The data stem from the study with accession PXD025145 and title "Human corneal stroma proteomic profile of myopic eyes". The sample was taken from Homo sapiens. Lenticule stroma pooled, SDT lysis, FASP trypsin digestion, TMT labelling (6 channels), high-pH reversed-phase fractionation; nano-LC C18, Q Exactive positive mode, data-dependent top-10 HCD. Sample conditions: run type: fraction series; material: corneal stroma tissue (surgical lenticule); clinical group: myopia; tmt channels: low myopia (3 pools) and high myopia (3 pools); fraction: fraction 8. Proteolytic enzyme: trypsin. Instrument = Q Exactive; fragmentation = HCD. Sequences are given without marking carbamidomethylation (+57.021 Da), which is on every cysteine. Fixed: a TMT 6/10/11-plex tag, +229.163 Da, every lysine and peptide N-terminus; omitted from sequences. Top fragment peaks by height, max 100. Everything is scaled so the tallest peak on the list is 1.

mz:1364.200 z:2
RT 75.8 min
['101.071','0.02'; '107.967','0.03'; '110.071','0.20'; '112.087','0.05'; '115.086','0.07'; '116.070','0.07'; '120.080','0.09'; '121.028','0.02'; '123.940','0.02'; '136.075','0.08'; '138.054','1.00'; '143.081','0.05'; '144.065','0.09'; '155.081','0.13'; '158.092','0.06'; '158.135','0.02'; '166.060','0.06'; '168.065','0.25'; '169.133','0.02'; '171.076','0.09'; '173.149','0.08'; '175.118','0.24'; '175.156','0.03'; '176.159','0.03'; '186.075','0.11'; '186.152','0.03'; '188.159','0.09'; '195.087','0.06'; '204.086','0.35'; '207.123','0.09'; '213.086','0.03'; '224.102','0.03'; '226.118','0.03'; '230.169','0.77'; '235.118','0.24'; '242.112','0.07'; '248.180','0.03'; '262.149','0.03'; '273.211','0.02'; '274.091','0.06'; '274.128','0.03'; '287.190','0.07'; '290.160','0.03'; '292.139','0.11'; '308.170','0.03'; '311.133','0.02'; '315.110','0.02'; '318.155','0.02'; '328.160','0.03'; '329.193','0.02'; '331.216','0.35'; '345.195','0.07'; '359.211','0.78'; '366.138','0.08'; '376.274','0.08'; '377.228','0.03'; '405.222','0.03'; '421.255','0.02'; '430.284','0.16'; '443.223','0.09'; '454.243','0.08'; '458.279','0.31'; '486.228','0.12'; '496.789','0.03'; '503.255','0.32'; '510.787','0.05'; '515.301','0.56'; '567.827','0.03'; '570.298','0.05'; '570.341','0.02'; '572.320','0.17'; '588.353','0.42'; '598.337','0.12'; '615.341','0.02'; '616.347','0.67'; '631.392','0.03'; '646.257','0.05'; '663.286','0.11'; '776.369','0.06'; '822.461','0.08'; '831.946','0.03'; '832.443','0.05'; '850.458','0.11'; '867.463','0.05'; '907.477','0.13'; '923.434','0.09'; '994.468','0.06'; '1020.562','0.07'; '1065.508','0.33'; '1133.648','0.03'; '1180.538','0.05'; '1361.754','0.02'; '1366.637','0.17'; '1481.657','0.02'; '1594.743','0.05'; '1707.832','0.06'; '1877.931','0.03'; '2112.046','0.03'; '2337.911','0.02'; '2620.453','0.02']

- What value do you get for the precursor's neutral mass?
  Subtract 1.00728 from the m/z and multiply the result by 2: 2726.385 Da.

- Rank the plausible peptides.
  EVGTPHGIILDSVDAAFICPGSSR (almost certain)

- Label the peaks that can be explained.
  110.071 → H immonium
112.087 → R-NH3 immonium
115.086 → int(AA-CO)
120.080 → F immonium
143.081 → int(AA)
155.081 → int(PG)
158.092 → y1-NH3
175.118 → y1
195.087 → int(HG)
207.123 → int(PH-CO)
224.102 → int(PGS-H2O)
230.169 → cleaved tag
235.118 → int(PH)
242.112 → int(PGS)
262.149 → y2
292.139 → int(PHG)
308.170 → int(HGI)
315.110 → int(CPG)
331.216 → a1
359.211 → b1
405.222 → int(PHGI)
421.255 → int(HGII)
430.284 → a2
458.279 → b2
486.228 → y5-NH3
503.255 → y5
515.301 → b3
588.353 → a4
598.337 → b4-H2O
616.347 → b4
631.392 → int(PHGIIL)
646.257 → y6-NH3
663.286 → y6
776.369 → y7
822.461 → a6
831.946 → b14++
832.443 → b6-H2O
850.458 → b6
867.463 → b15++
907.477 → b7
923.434 → y8
994.468 → y9
1020.562 → b8
1065.508 → y10
1133.648 → b9
1180.538 → y11
1361.754 → b11
1366.637 → y13
1481.657 → y14
1594.743 → y15
1707.832 → y16
1877.931 → y18
2112.046 → y20